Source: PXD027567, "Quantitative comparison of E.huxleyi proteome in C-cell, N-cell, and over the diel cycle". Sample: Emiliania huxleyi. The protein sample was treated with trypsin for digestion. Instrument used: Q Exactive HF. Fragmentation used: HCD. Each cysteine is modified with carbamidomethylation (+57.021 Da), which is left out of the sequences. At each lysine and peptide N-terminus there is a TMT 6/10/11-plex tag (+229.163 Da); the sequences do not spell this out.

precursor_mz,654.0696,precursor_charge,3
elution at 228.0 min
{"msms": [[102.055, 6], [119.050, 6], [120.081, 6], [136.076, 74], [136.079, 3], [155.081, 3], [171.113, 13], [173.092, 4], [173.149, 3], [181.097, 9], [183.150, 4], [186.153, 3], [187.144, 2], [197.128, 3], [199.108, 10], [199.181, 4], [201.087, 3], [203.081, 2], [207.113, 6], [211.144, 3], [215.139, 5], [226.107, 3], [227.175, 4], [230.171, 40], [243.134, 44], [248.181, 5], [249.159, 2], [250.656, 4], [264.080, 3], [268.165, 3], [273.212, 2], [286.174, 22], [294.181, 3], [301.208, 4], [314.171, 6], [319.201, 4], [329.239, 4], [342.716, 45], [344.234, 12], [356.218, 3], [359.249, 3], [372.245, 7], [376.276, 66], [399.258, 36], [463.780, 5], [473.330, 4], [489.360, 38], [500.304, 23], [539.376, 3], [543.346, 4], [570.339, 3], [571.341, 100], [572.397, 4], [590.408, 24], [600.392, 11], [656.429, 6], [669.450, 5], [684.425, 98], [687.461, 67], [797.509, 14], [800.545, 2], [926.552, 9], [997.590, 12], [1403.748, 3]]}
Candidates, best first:
#1 AAQALLEAYLPTLK [99%]
Mods: only the fixed ones
Formula: C86[13C]8H156N18[15N]2O24
Calculated monoisotopic mass: 1959.1810 Da
Precursor mass error: +3.0 ppm
Share of listed intensity explained: 79%
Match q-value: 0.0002
Taxon: Emiliania huxleyi
What each peak is: 102.055 -> imm. E | 136.076 -> imm. Y | 171.113 -> internal PT-28 | 173.092 -> internal EA-28 | 181.097 -> internal PT-18 | 183.150 -> internal LP-28 | 187.144 -> internal TL-28 | 197.128 -> internal TL-18 | 199.108 -> internal PT | 199.181 -> internal LL-28 | 201.087 -> internal EA | 211.144 -> internal LP | 215.139 -> internal TL | 227.175 -> internal LL | 230.171 -> intact tag | 243.134 -> internal LE | 273.212 -> a1 | 301.208 -> b1 | 314.171 -> internal LEA | 344.234 -> y4^2+ | 356.218 -> internal LLE | 359.249 -> y1-17 | 372.245 -> b2 | 376.276 -> y1 | 489.360 -> y2 | 500.304 -> b3 | 543.346 -> a4 | 571.341 -> b4 | 572.397 -> y3-18 | 590.408 -> y3 | 656.429 -> a5 | 669.450 -> y4-18 | 684.425 -> b5 | 687.461 -> y4 | 797.509 -> b6 | 800.545 -> y5 | 926.552 -> b7 | 997.590 -> b8